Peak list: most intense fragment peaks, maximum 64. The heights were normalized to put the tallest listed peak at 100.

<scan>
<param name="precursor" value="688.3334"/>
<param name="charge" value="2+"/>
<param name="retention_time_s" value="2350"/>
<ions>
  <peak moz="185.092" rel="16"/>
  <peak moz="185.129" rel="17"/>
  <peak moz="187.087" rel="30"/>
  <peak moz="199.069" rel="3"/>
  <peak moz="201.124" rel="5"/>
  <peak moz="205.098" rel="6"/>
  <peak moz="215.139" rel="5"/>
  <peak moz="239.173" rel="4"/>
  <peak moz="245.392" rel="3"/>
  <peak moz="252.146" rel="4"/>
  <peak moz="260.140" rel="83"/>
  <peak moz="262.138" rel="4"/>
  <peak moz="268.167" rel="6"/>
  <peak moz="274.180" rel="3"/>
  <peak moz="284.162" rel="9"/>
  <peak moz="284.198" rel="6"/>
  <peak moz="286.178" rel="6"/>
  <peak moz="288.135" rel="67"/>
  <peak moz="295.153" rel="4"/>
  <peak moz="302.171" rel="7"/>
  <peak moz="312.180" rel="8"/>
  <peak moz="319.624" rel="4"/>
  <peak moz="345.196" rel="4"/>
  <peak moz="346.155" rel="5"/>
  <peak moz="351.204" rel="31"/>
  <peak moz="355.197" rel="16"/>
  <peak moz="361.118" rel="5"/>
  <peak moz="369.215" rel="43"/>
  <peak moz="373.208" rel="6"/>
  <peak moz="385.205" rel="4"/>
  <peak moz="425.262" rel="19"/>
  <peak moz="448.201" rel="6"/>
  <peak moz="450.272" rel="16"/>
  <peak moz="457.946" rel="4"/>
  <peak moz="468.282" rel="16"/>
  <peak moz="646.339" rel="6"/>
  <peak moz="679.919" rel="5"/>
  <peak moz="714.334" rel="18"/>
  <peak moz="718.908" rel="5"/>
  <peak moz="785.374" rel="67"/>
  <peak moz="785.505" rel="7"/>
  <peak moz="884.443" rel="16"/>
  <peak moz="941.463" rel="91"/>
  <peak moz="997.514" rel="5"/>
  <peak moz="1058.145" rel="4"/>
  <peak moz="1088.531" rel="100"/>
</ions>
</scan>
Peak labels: 312.180 is y2, 425.262 is y3, 714.334 is y5, 785.374 is y6, 884.443 is y7, 941.463 is y8, 1088.531 is y9, 288.135 is b2, 295.153 is y2-NH3, 260.140 is a2, 205.098 is internal FG, 361.118 is internal AC[Carbamidomethyl]E
Possible peptides:
1) TWFGVAC[Carbamidomethyl]ELHR [confident]
PTMs: carbamidomethylation on C7 | Molecular formula: C62H90N18O16S | Monoisotopic mass: 1374.6503 Da | Precursor mass error: +1.4 ppm | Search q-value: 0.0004 | Order not fixed by the main ion series: T1-W2, C7-E8, H10-R11

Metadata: Sample conditions: organism: Escherichia coli prey with Bdellovibrio bacteriovorus predator; strain: B. bacteriovorus HD100 Δbd0875 on E. coli S17-1; material: empty bdelloplasts enriched by Percoll gradient; genotype: predator deletion of bd0875 (MIDAS adhesin). Protein digestion was performed with trypsin. Instrument = Q Exactive; fragmentation = HCD.